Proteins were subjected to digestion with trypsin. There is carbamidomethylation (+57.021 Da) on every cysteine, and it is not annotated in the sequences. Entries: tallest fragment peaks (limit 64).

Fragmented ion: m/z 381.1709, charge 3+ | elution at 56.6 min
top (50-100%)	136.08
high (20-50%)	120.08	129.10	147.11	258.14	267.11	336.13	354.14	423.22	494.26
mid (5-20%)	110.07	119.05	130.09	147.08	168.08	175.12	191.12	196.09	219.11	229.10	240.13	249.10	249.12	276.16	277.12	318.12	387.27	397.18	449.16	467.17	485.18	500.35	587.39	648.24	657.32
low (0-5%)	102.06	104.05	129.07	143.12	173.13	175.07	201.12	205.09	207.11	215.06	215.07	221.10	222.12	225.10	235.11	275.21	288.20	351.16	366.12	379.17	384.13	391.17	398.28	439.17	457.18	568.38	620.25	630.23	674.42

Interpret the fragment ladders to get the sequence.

Precursor m/z 381.1709, charge 3+, neutral mass 1140.491 Da.

y fragments, read from the C-terminus, starting with one water and one proton (19.018):
y1 147.11: +128.09 = K
y2 276.16: +129.05 = E
y3 423.22: +147.06 = F
y4 494.26: +71.04 = A
y5 657.32: +163.06 = Y
From the end of the y ladder to the whole peptide (MH+): 484.18 = an unresolved gap

b series, read from the N-terminus, starting from a proton (1.007):
b2 267.11: +266.10 = a gap, perhaps E + H
b3 354.14: +87.03 = S
b4 485.18: +131.04 = M
b5 648.24: +163.06 = Y

That gives <266.10>SMYAFEK; these steps do not settle the rest.

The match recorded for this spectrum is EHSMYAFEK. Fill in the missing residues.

Gap 266.10 -> EH (266.102)
Total: 1140.491 Da calculated, 1140.491 Da from the precursor.

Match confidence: 99%
Explained peaks:
| m/z | ion |
|---|---|
| 102.06 | a1 |
| 104.05 | imm M |
| 110.07 | imm H |
| 120.08 | imm F |
| 129.10 | y1-H2O |
| 130.09 | y1-NH3 |
| 136.08 | imm Y |
| 147.11 | y1 |
| 191.12 | int. AF-CO |
| 207.11 | int. YA-CO |
| 219.11 | int. AF |
| 225.10 | int. HS |
| 235.11 | int. YA |
| 249.10 | b2-H2O |
| 249.12 | int. FE-CO |
| 258.14 | y2-H2O |
| 267.11 | b2 |
| 276.16 | y2 |
| 277.12 | int. FE |
| 336.13 | b3-H2O |
| 354.14 | b3 |
| 423.22 | y3 |
| 457.18 | a4 |
| 467.17 | b4-H2O |
| 485.18 | b4 |
| 494.26 | y4 |
| 620.25 | a5 |
| 630.23 | b5-H2O |
| 648.24 | b5 |
| 657.32 | y5 |